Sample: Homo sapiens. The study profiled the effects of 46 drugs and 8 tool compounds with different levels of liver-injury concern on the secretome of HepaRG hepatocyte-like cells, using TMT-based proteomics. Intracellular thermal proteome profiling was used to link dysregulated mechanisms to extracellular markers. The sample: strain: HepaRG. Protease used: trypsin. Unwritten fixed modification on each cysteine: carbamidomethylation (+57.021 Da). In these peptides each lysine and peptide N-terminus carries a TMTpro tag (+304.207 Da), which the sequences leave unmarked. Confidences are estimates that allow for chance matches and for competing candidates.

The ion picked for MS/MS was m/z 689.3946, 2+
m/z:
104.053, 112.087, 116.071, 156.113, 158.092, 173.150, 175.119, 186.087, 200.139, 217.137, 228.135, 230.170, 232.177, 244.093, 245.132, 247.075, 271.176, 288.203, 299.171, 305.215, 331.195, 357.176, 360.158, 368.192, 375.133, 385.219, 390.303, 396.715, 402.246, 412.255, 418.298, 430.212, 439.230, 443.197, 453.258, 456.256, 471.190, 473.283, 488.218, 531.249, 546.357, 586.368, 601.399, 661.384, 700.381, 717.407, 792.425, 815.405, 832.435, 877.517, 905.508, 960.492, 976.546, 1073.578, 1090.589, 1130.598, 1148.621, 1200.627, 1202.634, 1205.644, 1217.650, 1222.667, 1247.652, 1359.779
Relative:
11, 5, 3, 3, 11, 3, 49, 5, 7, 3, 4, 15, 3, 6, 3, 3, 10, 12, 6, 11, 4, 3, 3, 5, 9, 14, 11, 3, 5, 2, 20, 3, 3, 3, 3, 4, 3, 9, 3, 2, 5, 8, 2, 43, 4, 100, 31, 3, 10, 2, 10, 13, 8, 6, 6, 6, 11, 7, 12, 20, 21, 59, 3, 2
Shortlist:
1. LQDMLANLR, very high, 99%
Chemical formula: C53[13C]7H105N15[15N]2O17S
Monoisotopic mass: 1376.7771 Da
Precursor mass error: -1.8 ppm
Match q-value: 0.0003
Protein match: Striatin (STRN, O43815)
Protein positions: 354-362
Order taken from the database: none
Fragment assignments: 175.119 -> y1; 288.203 -> y2; 402.246 -> y3; 473.283 -> y4; 586.368 -> y5; 717.407 -> y6; 832.435 -> y7; 960.492 -> y8; 418.298 -> b1; 546.357 -> b2; 661.384 -> b3; 792.425 -> b4; 905.508 -> b5; 976.546 -> b6; 1090.589 -> b7; 158.092 -> y1-NH3; 271.176 -> y2-NH3; 385.219 -> y3-NH3; 456.256 -> y4-NH3; 700.381 -> y6-NH3; 815.405 -> y7-NH3; 390.303 -> a1; 877.517 -> a5; 186.087 -> internal-AN; 200.139 -> internal-NL-CO; 217.137 -> internal-ML-CO; 228.135 -> internal-NL; 244.093 -> internal-QD; 245.132 -> internal-ML; 247.075 -> internal-DM; 299.171 -> internal-LAN; 360.158 -> internal-DML; 375.133 -> internal-QDM; 412.255 -> internal-LANL; 430.212 -> internal-MLAN; 488.218 -> internal-QDML; 104.053 -> M immonium; 112.087 -> R-NH3 immonium; 305.215 -> cleaved tag